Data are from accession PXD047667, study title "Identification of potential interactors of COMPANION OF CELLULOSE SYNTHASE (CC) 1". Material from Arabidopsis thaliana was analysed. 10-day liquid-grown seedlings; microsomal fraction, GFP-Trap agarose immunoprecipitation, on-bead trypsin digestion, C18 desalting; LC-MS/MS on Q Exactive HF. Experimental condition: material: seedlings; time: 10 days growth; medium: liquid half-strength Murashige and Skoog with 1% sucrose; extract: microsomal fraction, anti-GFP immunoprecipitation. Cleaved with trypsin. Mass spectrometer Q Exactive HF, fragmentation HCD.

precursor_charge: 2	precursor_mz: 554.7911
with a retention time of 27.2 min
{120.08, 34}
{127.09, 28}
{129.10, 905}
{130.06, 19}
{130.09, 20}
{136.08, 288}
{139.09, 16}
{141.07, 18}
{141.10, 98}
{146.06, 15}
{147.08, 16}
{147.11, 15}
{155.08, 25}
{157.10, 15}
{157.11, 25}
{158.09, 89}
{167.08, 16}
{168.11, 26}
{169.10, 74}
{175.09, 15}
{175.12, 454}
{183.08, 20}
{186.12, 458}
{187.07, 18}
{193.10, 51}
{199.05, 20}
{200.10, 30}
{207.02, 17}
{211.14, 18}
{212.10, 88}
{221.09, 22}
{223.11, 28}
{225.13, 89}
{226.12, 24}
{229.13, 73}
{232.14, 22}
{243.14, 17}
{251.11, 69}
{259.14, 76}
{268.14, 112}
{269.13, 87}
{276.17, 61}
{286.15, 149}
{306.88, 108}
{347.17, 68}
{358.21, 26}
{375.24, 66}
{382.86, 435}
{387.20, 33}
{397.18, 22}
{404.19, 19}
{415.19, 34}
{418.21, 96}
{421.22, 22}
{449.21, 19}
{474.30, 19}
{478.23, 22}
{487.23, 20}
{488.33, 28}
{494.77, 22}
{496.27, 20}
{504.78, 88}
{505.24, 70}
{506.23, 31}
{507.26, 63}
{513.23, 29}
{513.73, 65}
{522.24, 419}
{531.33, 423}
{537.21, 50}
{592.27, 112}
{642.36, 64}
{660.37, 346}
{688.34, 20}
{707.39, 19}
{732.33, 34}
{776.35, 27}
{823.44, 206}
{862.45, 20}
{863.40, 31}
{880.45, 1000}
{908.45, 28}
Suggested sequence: [+43.0058]-GKGYEGVVTR (prob. 0.85)
PTMs: carbamylation on the N-terminus | Formula: C47H77N15O16 | Monoisotopic mass: 1107.5673 Da | Mass error: +0.3 ppm | Explained intensity: 67% | Backbone bonds with an ion: 9 of 9 | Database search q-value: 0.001 | Precursor neutral mass: 1107.568 Da
Peak labels: [(175.12, "y1"), (276.17, "y2"), (375.24, "y3"), (474.30, "y4"), (531.33, "y5"), (660.37, "y6"), (823.44, "y7"), (880.45, "y8"), (504.78, "y9^2"), (229.13, "b2"), (286.15, "b3"), (449.21, "b4"), (157.11, "y1-H2O"), (158.09, "y1-NH3"), (259.14, "y2-NH3"), (358.21, "y3-NH3"), (642.36, "y6-H2O"), (862.45, "y8-H2O"), (496.27, "y9-NH3^2"), (212.10, "b2-NH3"), (268.14, "b3-H2O"), (269.13, "b3-NH3"), (421.22, "a4"), (129.10, "GV-CO internal"), (157.10, "GV internal"), (186.12, "KG internal"), (187.07, "EG internal"), (193.10, "GY-CO internal"), (221.09, "GY internal"), (478.23, "KGYE internal"), (136.08, "immonium Y")]